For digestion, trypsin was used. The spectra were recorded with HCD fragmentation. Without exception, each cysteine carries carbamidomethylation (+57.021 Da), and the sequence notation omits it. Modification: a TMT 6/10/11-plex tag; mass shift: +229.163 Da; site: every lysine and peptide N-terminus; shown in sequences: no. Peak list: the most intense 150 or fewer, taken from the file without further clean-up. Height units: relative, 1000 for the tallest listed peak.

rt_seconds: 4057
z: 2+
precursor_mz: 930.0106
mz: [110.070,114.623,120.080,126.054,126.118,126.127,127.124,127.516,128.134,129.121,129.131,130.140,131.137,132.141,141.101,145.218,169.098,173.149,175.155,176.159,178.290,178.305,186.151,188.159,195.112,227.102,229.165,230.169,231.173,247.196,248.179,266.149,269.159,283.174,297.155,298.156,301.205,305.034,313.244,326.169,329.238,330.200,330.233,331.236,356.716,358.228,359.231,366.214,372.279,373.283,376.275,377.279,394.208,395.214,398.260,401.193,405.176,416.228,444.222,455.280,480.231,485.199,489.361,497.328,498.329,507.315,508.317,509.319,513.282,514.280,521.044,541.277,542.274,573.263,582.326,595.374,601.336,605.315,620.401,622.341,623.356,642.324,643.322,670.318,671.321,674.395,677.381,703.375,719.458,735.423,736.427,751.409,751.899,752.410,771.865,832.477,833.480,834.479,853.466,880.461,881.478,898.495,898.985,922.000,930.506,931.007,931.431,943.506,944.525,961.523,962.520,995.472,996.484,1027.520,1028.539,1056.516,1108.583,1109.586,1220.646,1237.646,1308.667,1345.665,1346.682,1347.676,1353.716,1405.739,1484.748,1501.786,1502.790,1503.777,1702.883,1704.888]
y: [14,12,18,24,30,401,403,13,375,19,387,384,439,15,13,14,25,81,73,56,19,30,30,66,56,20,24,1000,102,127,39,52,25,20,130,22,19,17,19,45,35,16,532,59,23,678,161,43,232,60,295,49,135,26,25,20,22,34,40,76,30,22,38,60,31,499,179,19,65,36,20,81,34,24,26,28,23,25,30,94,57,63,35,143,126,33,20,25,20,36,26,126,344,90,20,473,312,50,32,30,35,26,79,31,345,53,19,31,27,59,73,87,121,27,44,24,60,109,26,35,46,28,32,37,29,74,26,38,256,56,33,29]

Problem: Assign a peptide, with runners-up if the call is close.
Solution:
1. QPPAQFEPLDMK (prob. 99%)

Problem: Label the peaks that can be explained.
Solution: y1 (376.28), y2 (507.32), y3 (622.34), y4 (735.42), y5 (832.48), y6 (961.52), y7 (1108.58), y11 (1501.79), b1 (358.23), b2 (455.28), b6 (898.50), y3-NH3 (605.32), y6-H2O (943.51), y11-NH3 (1484.75), b9-NH3 (1220.65), a1 (330.23), int(PPA) (266.15), int(PAQ) (297.16), int(PLD) (326.17), int(PPAQ) (394.21), int(QFE) (405.18), int(PAQF) (444.22), int(PPAQF) (541.28), int(PAQFE) (573.26), int(PPAQFE) (670.32), immonium F (120.08), cleaved tag (230.17), reporter ion (126.12), reporter ion (126.13), reporter ion (127.12), reporter ion (128.13), reporter ion (129.13), reporter ion (130.14), reporter ion (131.14), reporter ion M+1 (132.14), cleaved tag M+1 (231.17), int(PAQ) M+1 (298.16), a1 M+1 (331.24), b1 M+1 (359.23), y1 M+1 (377.28), int(PPAQ) M+1 (395.21), y2 M+1 (508.32), y2 M+2 (509.32), int(PPAQFE) M+1 (671.32), y4 M+1 (736.43), y5 M+1 (833.48), y5 M+2 (834.48)

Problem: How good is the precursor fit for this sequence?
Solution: The theoretical m/z is 930.0105, which gives an error of +0.1 ppm.

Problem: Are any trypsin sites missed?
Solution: There are none.

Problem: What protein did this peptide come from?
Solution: DNA replication licensing factor MCM7 (Mcm7, Q61881, Mus musculus), residues 546 to 557.